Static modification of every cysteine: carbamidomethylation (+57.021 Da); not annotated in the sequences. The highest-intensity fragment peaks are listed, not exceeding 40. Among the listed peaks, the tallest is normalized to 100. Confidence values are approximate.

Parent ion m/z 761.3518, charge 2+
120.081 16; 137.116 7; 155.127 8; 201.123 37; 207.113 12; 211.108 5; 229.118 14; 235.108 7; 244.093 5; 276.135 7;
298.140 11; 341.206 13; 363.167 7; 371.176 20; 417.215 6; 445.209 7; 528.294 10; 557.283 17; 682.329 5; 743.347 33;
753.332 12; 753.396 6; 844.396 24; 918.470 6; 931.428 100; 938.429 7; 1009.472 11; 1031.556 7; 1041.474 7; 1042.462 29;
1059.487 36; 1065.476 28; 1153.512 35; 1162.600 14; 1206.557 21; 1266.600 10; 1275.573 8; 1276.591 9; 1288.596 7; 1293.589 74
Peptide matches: {"EVSFQSTGESEWK(+8.01)": "99%"}
Mods: a heavy SILAC label on K13
Mass error: +1.0 ppm
Bonds covered: 9 of 12
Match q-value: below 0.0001
From protein: Complement component 1 Q subcomponent-binding protein, mitochondrial (C1QBP, Q07021)
Location: 208-220
Organism: Homo sapiens
Precursor neutral mass: 1520.689 Da
Residues whose order the peaks leave open: E1-V2, G8-E9, S10-E11
What each peak is: 155.127: y1 +K(+8.01), 341.206: y2 +W, 557.283: y4 +SE, 743.347: y6 +GE, 844.396: y7 +T, 931.428: y8 +S, 1059.487: y9 +Q, 1206.557: y10 +F, 1293.589: y11 +S, 229.118: b2 +EV, 137.116: y1-18, 1041.474: y9-18, 1042.462: y9-17, 1275.573: y11-18, 211.108: b2-18, 298.140: b3-18, 445.209: b4-18, 201.123: a2, 207.113: internal SF-28, 235.108: internal SF, 276.135: internal FQ, 363.167: internal SFQ, 120.081: immonium F

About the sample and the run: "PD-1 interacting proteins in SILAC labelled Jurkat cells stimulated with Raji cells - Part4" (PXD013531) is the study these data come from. Source organism: Homo sapiens. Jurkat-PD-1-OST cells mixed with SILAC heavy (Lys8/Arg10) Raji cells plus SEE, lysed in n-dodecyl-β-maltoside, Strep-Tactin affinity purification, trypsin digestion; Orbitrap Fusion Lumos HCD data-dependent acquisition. The sample: strain: Jurkat T cells with heavy-labelled Raji B cells; material: PD-1-OST affinity-purified complexes from cell lysate; extract: Strep-Tactin affinity purification. Protease for the digest: trypsin. Acquisition instrument: Orbitrap Fusion Lumos. Fragment peaks have been charge-reduced to 1+ wherever their charge could be determined.